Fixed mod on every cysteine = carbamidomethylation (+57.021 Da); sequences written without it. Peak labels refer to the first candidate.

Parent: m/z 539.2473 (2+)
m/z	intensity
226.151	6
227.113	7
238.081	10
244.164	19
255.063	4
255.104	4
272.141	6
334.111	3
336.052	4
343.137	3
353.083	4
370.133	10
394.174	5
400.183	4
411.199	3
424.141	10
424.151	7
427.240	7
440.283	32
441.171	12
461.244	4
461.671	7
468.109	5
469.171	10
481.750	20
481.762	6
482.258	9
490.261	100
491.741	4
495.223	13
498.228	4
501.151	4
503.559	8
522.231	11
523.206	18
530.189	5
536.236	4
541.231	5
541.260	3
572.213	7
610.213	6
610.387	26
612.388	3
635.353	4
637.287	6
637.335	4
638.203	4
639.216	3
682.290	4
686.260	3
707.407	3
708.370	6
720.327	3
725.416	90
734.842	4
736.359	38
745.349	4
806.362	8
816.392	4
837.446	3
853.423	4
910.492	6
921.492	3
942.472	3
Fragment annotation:
244.164 → y2
440.283 → y4
610.387 → y6
725.416 → y7
427.240 → y8^2
910.492 → y9
353.083 → b3
468.109 → b4
226.151 → y2-H2O
707.407 → y7-H2O
255.104 → b3-H3PO4
370.133 → b4-H3PO4
441.171 → b5-H3PO4
637.287 → b7-H3PO4
736.359 → b8-H3PO4
490.261 → p-H3PO4^2
Peptide: S[+79.9663]GQDAVPVPK [almost certain, 99%]
Modified residues: phosphorylation on S1
Elemental formula: C43H73N12O18P
Calculated mass: 1076.4903 Da
Error: -9.5 ppm
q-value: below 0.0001
Protein's organism: Homo sapiens
Measured neutral mass: 1076.480 Da
Order not fixed by the main ion series: A5-V6, P7-V8, P9-K10

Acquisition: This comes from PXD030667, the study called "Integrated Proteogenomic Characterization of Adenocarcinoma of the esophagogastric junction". Species sampled: Homo sapiens. The protease here was trypsin. The measurements were made on autoflex.